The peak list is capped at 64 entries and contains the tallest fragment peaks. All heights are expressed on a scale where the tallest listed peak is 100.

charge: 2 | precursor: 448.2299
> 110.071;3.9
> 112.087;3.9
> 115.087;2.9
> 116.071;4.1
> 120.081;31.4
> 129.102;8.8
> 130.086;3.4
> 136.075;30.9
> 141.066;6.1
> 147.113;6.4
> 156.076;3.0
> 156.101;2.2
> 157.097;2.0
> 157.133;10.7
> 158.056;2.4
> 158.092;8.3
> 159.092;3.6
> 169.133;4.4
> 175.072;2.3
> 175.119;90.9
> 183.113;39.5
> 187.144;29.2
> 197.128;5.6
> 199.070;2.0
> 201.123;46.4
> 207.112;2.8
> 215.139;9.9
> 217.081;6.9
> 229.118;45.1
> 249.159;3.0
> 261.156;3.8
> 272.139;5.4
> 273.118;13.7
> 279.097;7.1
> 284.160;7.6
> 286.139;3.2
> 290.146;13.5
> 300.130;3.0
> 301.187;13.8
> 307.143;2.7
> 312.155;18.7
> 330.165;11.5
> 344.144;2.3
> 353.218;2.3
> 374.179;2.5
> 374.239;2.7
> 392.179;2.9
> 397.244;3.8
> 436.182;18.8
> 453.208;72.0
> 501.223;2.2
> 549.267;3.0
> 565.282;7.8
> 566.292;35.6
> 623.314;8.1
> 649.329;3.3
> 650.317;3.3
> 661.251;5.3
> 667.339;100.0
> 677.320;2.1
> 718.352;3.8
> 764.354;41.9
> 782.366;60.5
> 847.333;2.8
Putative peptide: LDTLYDR - very strong, 99%
Modifications: none
Calculated monoisotopic mass: 894.4447 Da
Bond coverage: 6 of 6
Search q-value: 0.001
Fragment assignments:
112.087	immonium R-NH3
136.075	immonium Y
158.092	y1-NH3
175.119	y1
187.144	int(TL-CO)
197.128	int(TL-H2O)
199.070	int(DT-H2O)
201.123	a2
215.139	int(TL)
217.081	int(DT)
229.118	b2
273.118	y2-NH3
279.097	int(YD)
290.146	y2
312.155	b3-H2O
330.165	b3
392.179	int(LYD)
436.182	y3-NH3
453.208	y3
549.267	y4-NH3
566.292	y4
649.329	y5-H2O
650.317	y5-NH3
667.339	y5
764.354	y6-H2O
782.366	y6

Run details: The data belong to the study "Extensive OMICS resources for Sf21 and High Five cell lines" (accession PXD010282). The study covers Spodoptera frugiperda and Trichoplusia ni. Sample details: strain: Sf21; material: cells; extract: tryptic peptides, high pH reversed-phase prefractionated; method: MaxQuant Andromeda peak list, HCD FTMS. Proteins were cut into peptides with trypsin. The software merged each recognised isotope cluster into one peak at charge 1.